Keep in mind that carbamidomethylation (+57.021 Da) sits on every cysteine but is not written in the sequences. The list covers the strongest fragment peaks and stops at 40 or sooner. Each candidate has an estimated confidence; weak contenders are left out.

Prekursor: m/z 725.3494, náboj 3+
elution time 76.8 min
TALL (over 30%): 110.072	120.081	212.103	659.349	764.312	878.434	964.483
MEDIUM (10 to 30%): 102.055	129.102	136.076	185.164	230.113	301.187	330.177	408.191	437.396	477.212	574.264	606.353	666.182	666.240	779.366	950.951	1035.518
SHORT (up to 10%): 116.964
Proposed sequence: TGAACLPFYSAAGTFPSGVSGR (about even)
Neutral mass: 2173.026 Da
Identified fragments: y7 (659.35); imm F (120.08); b3-18 (212.10); y10 (964.48); y7^2 (330.18); imm Y (136.08); b3 (230.11); b6 (574.26); y11 (1035.52); int(PFY) (408.19)

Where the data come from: The sample material stems from Mus musculus. Sample details: strain: mHippoE-2; material: hippocampal cell line lysate; extract: RNA pulldown, streptavidin-agarose, biotin elution. Peptides were generated by digestion with trypsin. Analysis was carried out on Q Exactive HF.